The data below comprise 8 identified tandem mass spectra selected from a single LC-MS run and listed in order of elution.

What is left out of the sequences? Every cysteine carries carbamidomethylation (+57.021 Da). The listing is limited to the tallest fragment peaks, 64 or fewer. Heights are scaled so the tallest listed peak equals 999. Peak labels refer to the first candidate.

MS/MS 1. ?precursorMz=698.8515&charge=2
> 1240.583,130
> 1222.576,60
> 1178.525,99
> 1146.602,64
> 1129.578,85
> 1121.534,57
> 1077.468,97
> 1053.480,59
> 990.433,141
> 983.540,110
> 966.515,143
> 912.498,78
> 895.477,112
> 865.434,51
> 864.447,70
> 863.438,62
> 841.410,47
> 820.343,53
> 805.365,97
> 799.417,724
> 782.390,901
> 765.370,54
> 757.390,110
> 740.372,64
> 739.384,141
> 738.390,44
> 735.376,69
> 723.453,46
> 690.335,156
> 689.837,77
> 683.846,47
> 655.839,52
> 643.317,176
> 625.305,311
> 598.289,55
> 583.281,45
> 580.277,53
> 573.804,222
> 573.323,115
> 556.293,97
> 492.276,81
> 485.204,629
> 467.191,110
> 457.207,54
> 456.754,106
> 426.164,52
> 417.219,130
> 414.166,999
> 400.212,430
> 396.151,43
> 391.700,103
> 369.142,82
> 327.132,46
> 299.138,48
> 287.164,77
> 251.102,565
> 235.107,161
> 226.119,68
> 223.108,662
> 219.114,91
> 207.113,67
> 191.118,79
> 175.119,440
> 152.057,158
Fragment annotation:
* 175.119 = y1
* 207.113 = YA-CO internal
* 223.108 = a2
* 235.107 = YA internal
* 251.102 = b2
* 299.138 = YY-CO internal
* 327.132 = YY internal
* 391.700 = y6-NH3²⁺
* 396.151 = b3-H2O
* 400.212 = y6²⁺
* 414.166 = b3
* 456.754 = y7²⁺
* 457.207 = a4
* 467.191 = b4-H2O
* 485.204 = b4
* 492.276 = y8²⁺
* 556.293 = y4-NH3
* 573.323 = y4
* 573.804 = y9²⁺
* 580.277 = b5-H2O
* 598.289 = b5
* 625.305 = PENQR internal
* 690.335 = precursor-NH3²⁺
* 782.390 = y6-NH3
* 799.417 = y6
* 895.477 = y7-NH3
* 912.498 = y7
* 966.515 = y8-NH3
* 983.540 = y8
* 1129.578 = y9-NH3
* 1146.602 = y9
* 1222.576 = b10
Proposed peptides:
1) SYYAIPENQRR: 99%
Monoisotopic mass: 1395.6895 Da | Order not shown by the fragments: S1-Y2, P6-E7, N8-R10

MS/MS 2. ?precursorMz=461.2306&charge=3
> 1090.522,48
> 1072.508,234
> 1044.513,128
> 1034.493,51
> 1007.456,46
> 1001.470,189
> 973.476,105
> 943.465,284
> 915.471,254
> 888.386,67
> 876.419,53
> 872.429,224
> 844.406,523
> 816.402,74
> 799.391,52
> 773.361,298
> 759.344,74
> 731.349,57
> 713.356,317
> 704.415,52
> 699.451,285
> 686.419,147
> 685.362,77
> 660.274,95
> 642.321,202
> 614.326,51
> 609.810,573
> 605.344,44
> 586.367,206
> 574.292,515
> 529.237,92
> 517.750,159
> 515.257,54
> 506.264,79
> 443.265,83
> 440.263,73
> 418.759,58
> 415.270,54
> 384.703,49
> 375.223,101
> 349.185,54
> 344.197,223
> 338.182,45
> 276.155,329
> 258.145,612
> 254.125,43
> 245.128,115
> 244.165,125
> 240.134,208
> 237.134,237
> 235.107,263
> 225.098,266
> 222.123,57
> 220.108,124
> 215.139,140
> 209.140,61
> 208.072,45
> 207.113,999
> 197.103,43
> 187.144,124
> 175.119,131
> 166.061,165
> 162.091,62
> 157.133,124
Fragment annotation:
* 207.113 = a2
* 235.107 = b2
* 258.145 = y2-H2O
* 276.155 = y2
* 375.223 = y3
* 506.264 = y4
* 517.750 = y8²⁺
* 529.237 = NREE internal
* 574.292 = y9²⁺
* 609.810 = y10²⁺
* 876.419 = b7
* 1007.456 = b8
* 1034.493 = y8
Proposed peptides:
1) YAINREEMVEK: 99%
Monoisotopic mass: 1380.6708 Da | Order not shown by the fragments: N4-E7, E10-K11

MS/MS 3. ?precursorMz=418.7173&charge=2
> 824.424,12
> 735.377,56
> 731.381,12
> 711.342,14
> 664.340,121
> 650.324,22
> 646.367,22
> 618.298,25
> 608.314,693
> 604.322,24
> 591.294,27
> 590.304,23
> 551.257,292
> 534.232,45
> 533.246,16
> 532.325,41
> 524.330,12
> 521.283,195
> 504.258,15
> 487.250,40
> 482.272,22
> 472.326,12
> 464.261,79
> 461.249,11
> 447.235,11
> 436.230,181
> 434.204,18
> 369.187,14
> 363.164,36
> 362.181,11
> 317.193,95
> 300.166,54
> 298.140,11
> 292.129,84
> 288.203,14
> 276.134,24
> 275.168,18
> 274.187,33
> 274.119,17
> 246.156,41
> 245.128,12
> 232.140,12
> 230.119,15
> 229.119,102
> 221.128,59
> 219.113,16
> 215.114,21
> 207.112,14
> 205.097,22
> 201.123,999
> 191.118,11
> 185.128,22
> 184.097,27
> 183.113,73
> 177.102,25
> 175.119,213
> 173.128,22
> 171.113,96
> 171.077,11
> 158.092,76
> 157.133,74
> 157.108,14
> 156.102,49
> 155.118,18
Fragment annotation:
* 157.108 = y1-H2O
* 158.092 = y1-NH3
* 175.119 = y1
* 177.102 = GF-CO internal
* 191.118 = FA-CO internal
* 201.123 = a2
* 205.097 = GF internal
* 219.113 = FA internal
* 229.119 = b2
* 246.156 = y2
* 274.119 = SGF-H2O internal
* 276.134 = GFA internal
* 292.129 = SGF internal
* 298.140 = b3-H2O
* 300.166 = y3-NH3
* 317.193 = y3
* 363.164 = SGFA internal
* 447.235 = y4-NH3
* 464.261 = y4
* 504.258 = y5-NH3
* 521.283 = y5
* 590.304 = y6-H2O
* 591.294 = y6-NH3
* 608.314 = y6
Proposed peptides:
1) DLSGFAAR: 99%
Monoisotopic mass: 835.4188 Da | Order not shown by the fragments: D1-L2

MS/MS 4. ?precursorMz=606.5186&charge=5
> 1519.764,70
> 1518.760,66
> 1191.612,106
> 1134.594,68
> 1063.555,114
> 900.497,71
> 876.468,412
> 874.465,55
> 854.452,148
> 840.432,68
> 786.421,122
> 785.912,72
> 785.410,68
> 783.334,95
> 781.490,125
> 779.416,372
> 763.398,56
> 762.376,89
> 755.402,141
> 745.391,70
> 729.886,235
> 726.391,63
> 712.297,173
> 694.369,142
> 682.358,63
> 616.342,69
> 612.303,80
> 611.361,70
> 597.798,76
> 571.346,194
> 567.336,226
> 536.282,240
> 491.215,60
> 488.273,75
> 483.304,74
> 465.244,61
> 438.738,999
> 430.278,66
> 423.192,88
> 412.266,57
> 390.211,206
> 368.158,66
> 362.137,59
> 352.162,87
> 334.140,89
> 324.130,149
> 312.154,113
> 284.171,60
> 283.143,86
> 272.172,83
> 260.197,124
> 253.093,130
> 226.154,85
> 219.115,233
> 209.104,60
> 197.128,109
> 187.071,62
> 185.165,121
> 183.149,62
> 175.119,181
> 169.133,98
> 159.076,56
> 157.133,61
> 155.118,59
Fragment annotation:
* 175.119 = y1
* 185.165 = a2
* 284.171 = y5²⁺
* 312.154 = DVP internal
* 324.130 = DHA internal
* 334.140 = FAD internal
* 352.162 = VDH internal
* 390.211 = y7²⁺
* 412.266 = y4-H2O
* 430.278 = y4
* 438.738 = y8²⁺
* 465.244 = b4
* 488.273 = y9²⁺
* 536.282 = b5
* 567.336 = y5
* 682.358 = y6
* 762.376 = b7
* 779.416 = y7
* 876.468 = y8
Proposed peptides:
1) IVDHAPETGAYVRPTLFADVPPDHALAR: 90%
Monoisotopic mass: 3027.5567 Da | Order not shown by the fragments: I1-H4, P6-E7, T8-D19, A25-A27

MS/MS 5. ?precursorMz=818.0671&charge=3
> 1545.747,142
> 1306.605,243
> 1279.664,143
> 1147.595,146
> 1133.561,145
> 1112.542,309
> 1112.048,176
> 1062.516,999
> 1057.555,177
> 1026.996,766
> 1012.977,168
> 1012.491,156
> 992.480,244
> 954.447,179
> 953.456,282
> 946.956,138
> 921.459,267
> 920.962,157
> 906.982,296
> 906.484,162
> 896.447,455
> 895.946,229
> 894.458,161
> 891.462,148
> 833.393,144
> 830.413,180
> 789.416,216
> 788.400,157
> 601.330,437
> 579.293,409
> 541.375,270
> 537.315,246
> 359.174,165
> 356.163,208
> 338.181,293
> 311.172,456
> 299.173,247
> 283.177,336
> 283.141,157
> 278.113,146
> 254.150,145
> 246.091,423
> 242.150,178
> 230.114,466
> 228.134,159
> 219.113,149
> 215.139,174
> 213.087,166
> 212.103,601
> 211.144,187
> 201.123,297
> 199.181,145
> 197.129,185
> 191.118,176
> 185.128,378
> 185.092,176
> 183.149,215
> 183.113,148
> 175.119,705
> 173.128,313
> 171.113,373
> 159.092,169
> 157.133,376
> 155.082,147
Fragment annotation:
* 159.092 = immonium W
* 175.119 = y1
* 212.103 = b3-H2O
* 230.114 = b3
* 311.172 = b4-H2O
* 579.293 = y5
* 788.400 = y13²⁺
* 895.946 = y15²⁺
* 896.447 = y15²⁺+i
* 953.456 = y16²⁺
* 1026.996 = y17²⁺
* 1062.516 = y18²⁺
* 1112.048 = y19²⁺
* 1112.542 = y19²⁺+i
* 1306.605 = y11
Proposed peptides:
1) GATVAFDTNLRPSLWEDTATMR: 90%
Monoisotopic mass: 2451.1853 Da | Order not shown by the fragments: G1-T3, T8-N9, L10-R11, P12-D17, T18-M21

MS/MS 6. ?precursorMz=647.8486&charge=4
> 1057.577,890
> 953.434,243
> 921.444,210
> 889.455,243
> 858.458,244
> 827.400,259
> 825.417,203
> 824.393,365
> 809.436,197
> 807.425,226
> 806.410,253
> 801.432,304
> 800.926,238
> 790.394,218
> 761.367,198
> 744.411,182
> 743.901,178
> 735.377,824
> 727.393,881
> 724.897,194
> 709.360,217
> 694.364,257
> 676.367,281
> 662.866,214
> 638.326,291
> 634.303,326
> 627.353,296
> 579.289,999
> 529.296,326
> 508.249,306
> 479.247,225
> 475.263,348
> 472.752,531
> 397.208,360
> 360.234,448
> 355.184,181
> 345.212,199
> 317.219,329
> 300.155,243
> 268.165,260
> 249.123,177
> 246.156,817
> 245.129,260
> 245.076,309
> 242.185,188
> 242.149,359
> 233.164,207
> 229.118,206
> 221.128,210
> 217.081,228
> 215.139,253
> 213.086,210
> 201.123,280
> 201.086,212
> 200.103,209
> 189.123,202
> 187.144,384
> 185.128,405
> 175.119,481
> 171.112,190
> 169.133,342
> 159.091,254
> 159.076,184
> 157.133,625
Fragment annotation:
* 189.123 = y2
* 268.165 = PVA internal
* 300.155 = VAE internal
* 317.219 = y3
* 397.208 = PVAE internal
* 472.752 = b9²⁺
* 529.296 = b10²⁺
* 627.353 = b12²⁺
* 662.866 = b13²⁺
* 709.360 = y13-NH3²⁺
* 727.393 = b14²⁺
* 800.926 = b15²⁺
* 801.432 = b15²⁺+i
* 807.425 = b8
* 889.455 = y8
* 1057.577 = b10
Proposed peptides:
1) KGPAPENLHIPVAEFVDENTIKLG: 90%
Monoisotopic mass: 2587.3646 Da | Order not shown by the fragments: K1-L8, P11-V12, D17-I21, L23-G24
Probably co-isolated: IGHGQVIDHMFLDGLEDAYDKGR, 4+, precursor 647.32. Ions: b2 171.112, y1 175.119, y3 360.234, y4 475.263, y5 638.326, y7 824.393, y8 953.434

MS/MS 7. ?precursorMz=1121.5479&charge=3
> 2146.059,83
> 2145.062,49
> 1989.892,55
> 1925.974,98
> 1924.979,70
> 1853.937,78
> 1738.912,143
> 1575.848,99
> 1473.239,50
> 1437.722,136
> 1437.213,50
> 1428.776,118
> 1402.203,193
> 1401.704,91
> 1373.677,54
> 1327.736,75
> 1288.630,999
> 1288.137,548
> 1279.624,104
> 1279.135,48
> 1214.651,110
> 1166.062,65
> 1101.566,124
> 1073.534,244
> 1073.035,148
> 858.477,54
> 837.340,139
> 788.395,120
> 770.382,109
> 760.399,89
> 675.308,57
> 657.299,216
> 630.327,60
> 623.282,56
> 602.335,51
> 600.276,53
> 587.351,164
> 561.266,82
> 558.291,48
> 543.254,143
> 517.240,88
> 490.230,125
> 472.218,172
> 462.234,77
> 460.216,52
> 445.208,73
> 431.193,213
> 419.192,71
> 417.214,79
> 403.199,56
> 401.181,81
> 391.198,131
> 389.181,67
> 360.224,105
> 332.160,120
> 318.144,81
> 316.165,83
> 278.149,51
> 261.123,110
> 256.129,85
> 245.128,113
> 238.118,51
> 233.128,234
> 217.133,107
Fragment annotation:
* 217.133 = PF-CO internal
* 233.128 = PY-CO internal
* 238.118 = b3-H2O
* 245.128 = PF internal
* 256.129 = b3
* 261.123 = PY internal
* 316.165 = PFA internal
* 318.144 = GPY internal
* 332.160 = PYA internal
* 360.224 = y4
* 389.181 = GPYA internal
* 391.198 = a4
* 401.181 = b4-H2O
* 403.199 = PYAA internal
* 419.192 = b4
* 431.193 = PFAD internal
* 460.216 = PYAAG internal
* 462.234 = a5
* 472.218 = b5-H2O
* 490.230 = b5
* 517.240 = PYAAGG internal
* 543.254 = b6-H2O
* 561.266 = b6
* 587.351 = y7
* 600.276 = b7-H2O
* 657.299 = b8-H2O
* 675.308 = b8
* 760.399 = a9
* 770.382 = b9-H2O
* 788.395 = b9
* 858.477 = y9
* 1073.035 = y20²⁺
* 1073.534 = y20²⁺+i
* 1101.566 = y11
* 1166.062 = y22²⁺
* 1214.651 = y12
* 1279.135 = y24-H2O²⁺
* 1279.624 = y24-NH3²⁺
* 1288.137 = y24²⁺
* 1288.630 = y24²⁺+i
* 1327.736 = y13
* 1401.704 = y27²⁺
* 1402.203 = y27²⁺+i
* 1428.776 = y14
* 1437.213 = y28²⁺
* 1437.722 = y28²⁺+i
* 1575.848 = y15
* 1738.912 = y16
* 1853.937 = y17
* 1924.979 = y18
* 1925.974 = y18+i
* 2145.062 = y20
* 2146.059 = y20+i
Proposed peptides:
1) TGPYAAGGIPFADGYADYFTLLNERDGGIGGVK: 99%
Monoisotopic mass: 3361.6255 Da | Order not shown by the fragments: T1-P3, P10-F11, A12-D13, G14-Y15, N23-E24, R25-D26, G27-I29, G30-K33

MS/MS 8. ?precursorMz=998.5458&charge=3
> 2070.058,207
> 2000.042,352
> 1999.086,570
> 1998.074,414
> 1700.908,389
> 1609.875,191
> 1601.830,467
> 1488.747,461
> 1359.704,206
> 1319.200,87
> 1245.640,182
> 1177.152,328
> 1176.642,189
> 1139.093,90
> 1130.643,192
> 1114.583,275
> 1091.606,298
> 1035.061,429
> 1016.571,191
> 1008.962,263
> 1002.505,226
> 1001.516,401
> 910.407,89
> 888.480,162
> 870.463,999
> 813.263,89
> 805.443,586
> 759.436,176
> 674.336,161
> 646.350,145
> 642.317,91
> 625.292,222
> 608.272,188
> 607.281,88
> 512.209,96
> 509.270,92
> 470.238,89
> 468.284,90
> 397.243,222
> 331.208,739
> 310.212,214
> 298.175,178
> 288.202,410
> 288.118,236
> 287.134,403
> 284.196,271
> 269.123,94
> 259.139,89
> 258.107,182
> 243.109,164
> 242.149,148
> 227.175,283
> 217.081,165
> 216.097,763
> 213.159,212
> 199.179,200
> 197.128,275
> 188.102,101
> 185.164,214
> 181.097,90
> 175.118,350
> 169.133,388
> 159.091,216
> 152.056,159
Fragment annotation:
* 175.118 = y1
* 185.164 = VI-CO internal
* 188.102 = a2
* 199.179 = LI-CO internal
* 213.159 = VI internal
* 216.097 = b2
* 227.175 = LI internal
* 243.109 = AGN internal
* 259.139 = a3
* 269.123 = b3-H2O
* 284.196 = LGL internal
* 287.134 = b3
* 298.175 = PTV internal
* 331.208 = y3
* 397.243 = PTVV internal
* 512.209 = b6-NH3
* 625.292 = b7-NH3
* 642.317 = b7
* 646.350 = y6
* 759.436 = y7
* 870.463 = y8-H2O
* 888.480 = y8
* 1016.571 = y9
* 1035.061 = y19²⁺
* 1091.606 = y20²⁺
* 1176.642 = y22²⁺
* 1177.152 = y22²⁺+i
* 1359.704 = y12
* 1488.747 = y13
* 1601.830 = y14
* 1700.908 = y15
* 1998.074 = y18
* 1999.086 = y18+i
Proposed peptides:
1) NTAAGNLGLIAPTVVIEDDIKELTVDGVR: 99%
Monoisotopic mass: 2992.6081 Da | Order not shown by the fragments: N1-T2, A4-L7, G8-L9, P12-V14, D18-I20, T24-D26, G27-V28

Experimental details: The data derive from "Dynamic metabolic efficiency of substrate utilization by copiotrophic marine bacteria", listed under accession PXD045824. The study's record names Alteromonas macleodii and Ruegeria pomeroyi DSS-3. Sample details: strain: DSS-3; material: cells; medium: glucose + acetate. Protease: trypsin. Instrument used: Orbitrap Fusion.